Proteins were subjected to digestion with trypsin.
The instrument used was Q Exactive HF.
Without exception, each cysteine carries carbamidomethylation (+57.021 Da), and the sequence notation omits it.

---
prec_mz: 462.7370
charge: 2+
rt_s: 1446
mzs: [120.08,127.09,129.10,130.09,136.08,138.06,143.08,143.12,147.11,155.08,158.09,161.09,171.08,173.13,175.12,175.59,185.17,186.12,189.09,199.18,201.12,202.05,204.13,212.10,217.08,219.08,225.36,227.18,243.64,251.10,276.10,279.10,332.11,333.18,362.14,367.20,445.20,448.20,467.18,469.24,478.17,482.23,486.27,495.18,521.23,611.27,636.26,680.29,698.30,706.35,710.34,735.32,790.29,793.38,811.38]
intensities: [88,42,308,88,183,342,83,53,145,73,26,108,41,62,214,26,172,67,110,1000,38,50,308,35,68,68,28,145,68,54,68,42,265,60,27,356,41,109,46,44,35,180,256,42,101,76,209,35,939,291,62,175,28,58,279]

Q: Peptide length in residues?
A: 8 amino acid residues.

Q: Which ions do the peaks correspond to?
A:
  199.18 a2
  698.30 y6
  367.20 y3
  204.13 y2
  129.10 y1-18
  811.38 y7
  332.11 internal-SED
  136.08 imm Y
  482.23 y4
  147.11 y1
  227.18 b2
  189.09 internal-SE-28
  130.09 y1-17
  611.27 y5
  217.08 internal-SE
  186.12 y2-18
  173.13 internal-LS-28
  251.10 internal-DY-28
  279.10 internal-DY
  445.20 internal-LSED
  201.12 internal-LS
  680.29 y6-18

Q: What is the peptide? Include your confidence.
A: LLSEDYGK, probability 0.99